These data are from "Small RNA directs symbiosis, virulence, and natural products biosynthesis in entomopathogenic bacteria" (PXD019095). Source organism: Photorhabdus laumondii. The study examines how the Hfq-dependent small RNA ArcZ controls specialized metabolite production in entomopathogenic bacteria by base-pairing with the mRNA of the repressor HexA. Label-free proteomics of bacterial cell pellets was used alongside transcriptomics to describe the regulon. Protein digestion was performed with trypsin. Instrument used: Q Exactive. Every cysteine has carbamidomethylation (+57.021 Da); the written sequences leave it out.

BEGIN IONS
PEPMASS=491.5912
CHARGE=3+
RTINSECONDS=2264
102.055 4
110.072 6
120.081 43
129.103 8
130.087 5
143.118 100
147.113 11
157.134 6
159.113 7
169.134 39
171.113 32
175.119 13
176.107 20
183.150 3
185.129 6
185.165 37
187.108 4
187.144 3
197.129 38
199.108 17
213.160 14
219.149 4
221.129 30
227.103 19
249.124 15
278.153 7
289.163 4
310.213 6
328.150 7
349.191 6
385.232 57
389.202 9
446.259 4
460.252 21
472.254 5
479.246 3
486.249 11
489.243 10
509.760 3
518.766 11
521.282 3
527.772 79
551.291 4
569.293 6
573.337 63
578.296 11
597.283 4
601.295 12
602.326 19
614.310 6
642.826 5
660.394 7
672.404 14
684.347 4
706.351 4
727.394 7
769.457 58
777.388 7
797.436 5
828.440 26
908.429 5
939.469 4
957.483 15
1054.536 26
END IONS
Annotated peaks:
| m/z | ion |
|---|---|
| 147.113 | y1 |
| 278.153 | y2 |
| 349.191 | y3 |
| 486.249 | y4 |
| 614.310 | y5 |
| 727.394 | y6 |
| 828.440 | y7 |
| 957.483 | y8 |
| 479.246 | y8^2 |
| 1054.536 | y9 |
| 527.772 | y9^2 |
| 578.296 | y10^2 |
| 171.113 | b2 |
| 129.103 | y1-18 |
| 130.087 | y1-17 |
| 597.283 | y5-17 |
| 939.469 | y8-18 |
| 518.766 | y9-18^2 |
| 569.293 | y10-18^2 |
| 642.826 | y11-18^2 |
| 143.118 | a2 |
| 199.108 | internal TP |
| 221.129 | internal FT-28 |
| 227.103 | internal PE |
| 249.124 | internal FT |
| 328.150 | internal TPE |
| 706.351 | internal PETLQH |
| 102.055 | immonium E |
| 110.072 | immonium H |
| 120.081 | immonium F |
Proposed peptide: AVFTPETLQHAMK - very strong
Molecular formula: C66H105N17O19S
Calculated mass: 1471.7493 Da
Precursor mass error: +1.7 ppm
Explained intensity: 51%
Bond coverage: 11 of 12
Species: Photorhabdus laumondii